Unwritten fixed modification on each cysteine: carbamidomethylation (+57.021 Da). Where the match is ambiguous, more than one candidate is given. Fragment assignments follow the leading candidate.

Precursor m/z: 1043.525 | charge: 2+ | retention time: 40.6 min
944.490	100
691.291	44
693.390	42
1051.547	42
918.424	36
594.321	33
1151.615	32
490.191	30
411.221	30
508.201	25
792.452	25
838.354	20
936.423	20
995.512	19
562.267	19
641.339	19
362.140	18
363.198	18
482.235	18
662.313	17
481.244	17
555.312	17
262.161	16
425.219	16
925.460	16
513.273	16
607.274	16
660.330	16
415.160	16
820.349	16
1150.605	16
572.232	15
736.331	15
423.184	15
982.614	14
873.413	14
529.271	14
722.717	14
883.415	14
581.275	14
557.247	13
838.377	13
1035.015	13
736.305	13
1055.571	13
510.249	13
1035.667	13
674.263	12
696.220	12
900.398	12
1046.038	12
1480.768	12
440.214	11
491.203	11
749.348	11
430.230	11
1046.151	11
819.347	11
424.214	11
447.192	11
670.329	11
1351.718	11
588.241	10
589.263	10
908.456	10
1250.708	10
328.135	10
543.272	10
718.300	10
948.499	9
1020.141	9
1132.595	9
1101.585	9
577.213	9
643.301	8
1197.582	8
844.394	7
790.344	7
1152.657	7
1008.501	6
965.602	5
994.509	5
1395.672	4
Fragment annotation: 424.214 = y(4), 481.244 = y(5), 594.321 = y(6), 693.390 = y(7), 792.452 = y(8), 994.509 = y(10), 1051.547 = y(11), 1150.605 = y(12), 508.201 = b(5), 607.274 = b(6), 736.305 = b(7), 936.423 = b(9), 1132.595 = y(12)-18, 490.191 = b(5)-18, 589.263 = b(6)-18, 718.300 = b(7)-18, 819.347 = b(8)-18, 918.424 = b(9)-18, 1035.015 = prec-17(2+)
Proposed sequence: GADYTVETVVGSDVVLGYGGK
Est. probability: 99%
Could also be: nothing close
Share of listed intensity explained: 29%
Bond coverage: 11 of 20
Protein: Bifunctional protein HldE (hldE, Q9A2C5)
Measured neutral mass: 2085.035 Da
Order not fixed by the main ion series: G1-T5, T8-V9, S12-D13, Y18-K21

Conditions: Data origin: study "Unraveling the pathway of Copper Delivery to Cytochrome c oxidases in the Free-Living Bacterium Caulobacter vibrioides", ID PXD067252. The sample analysed here came from Caulobacter vibrioides NA1000. The sample: strain: NA1000; material: whole cells. Digested with trypsin. MS/MS acquired on timsTOF Pro.